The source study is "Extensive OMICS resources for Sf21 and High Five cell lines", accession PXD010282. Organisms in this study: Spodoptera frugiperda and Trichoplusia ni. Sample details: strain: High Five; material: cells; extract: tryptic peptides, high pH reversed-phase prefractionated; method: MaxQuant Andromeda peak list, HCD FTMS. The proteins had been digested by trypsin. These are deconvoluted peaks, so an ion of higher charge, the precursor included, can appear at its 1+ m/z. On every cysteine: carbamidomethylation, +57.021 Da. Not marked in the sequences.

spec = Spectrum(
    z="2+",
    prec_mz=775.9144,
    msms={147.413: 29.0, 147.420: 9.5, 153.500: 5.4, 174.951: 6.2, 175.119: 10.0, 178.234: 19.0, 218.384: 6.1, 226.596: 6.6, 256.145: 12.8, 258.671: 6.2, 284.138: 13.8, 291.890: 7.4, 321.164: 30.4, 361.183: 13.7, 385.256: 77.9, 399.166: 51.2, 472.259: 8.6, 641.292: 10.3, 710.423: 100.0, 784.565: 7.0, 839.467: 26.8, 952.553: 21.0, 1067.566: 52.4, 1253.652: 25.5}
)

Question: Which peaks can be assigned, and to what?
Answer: 175.12 y1 +R, 385.26 y3 +PL, 710.42 y6 +PLD, 839.47 y7 +E, 952.55 y8 +L, 1067.57 y9 +D, 1253.65 y10 +W, 256.15 internal PW-CO, 284.14 internal PW, 399.17 internal PWD, 641.29 internal PWDLE

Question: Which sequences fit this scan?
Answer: LSPWDLEPLDPLR - almost certain, 99%

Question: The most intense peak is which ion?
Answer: m/z 710.423 = y6; the last 6 residues (PLDPLR), charge 1+.

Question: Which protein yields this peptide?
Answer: Bromodomain and WD repeat-containing protein 3 (LOC113505718, A0A7E5WUW7, Trichoplusia ni), residues 1010 to 1022.